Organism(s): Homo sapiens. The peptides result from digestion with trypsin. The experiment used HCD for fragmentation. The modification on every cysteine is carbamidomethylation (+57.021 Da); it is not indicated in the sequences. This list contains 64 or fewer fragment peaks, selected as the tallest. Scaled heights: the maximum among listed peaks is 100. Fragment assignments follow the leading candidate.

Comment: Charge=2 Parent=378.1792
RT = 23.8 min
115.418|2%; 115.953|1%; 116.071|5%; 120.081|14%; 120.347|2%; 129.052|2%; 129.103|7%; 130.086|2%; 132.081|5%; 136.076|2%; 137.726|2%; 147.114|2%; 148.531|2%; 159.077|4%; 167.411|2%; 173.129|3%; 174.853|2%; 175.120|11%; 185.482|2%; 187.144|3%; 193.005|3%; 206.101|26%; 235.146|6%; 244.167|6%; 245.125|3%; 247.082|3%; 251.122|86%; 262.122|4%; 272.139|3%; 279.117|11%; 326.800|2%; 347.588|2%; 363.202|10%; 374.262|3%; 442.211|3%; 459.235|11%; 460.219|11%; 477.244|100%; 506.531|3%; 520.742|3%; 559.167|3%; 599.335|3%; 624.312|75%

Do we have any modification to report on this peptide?
Nope.

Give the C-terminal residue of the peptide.
R (arginine).

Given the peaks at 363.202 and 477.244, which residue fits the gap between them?
The distance between the peaks is 114.042, which fits the residue mass of asparagine (N), 114.043.

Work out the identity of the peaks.
- 477.244: y4
- 251.122: a2
- 624.312: y5
- 120.081: imm(F)
- 279.117: b2
- 460.219: y4-NH3
- 175.120: y1
- 459.235: y4-H2O
- 363.202: y3
- 262.122: internal FN
- 245.125: y2-NH3

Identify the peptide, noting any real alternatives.
MFNTSR (95%)